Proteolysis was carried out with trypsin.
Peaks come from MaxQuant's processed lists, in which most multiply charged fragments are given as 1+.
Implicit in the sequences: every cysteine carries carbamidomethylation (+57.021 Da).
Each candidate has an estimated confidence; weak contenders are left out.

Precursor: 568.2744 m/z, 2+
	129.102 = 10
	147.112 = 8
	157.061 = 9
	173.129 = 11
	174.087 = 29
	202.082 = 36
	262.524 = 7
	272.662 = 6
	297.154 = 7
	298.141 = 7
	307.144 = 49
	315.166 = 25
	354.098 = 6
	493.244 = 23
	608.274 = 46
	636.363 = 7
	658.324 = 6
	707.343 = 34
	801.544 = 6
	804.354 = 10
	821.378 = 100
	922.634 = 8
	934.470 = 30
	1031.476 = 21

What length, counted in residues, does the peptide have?
Its length is 10 residues.

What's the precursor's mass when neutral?
The neutral mass is 1134.534 Da, from (m/z − 1.00728) × 2.

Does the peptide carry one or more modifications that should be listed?
No, nothing to report.

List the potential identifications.
NSLNVDSVCK
Probability correct: 99%
Runners-up: none

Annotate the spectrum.
821.378 y7; 307.144 y2; 608.274 y5; 202.082 b2; 707.343 y6; 934.470 y8; 174.087 a2; 315.166 b3; 493.244 y4; 804.354 y7-17; 129.102 y1-18; 147.112 y1; 298.141 b3-17; 297.154 b3-18

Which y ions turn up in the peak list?
y1, y2, y4, y5, y6, y7 and y8.

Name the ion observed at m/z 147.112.
The ion observed at m/z 147.112 is y1. It represents the last residue (K), charge 1+.

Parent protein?
Protein SMG9-like (LOC113496102, A0A7E5VRW7, Trichoplusia ni), residues 384 to 393.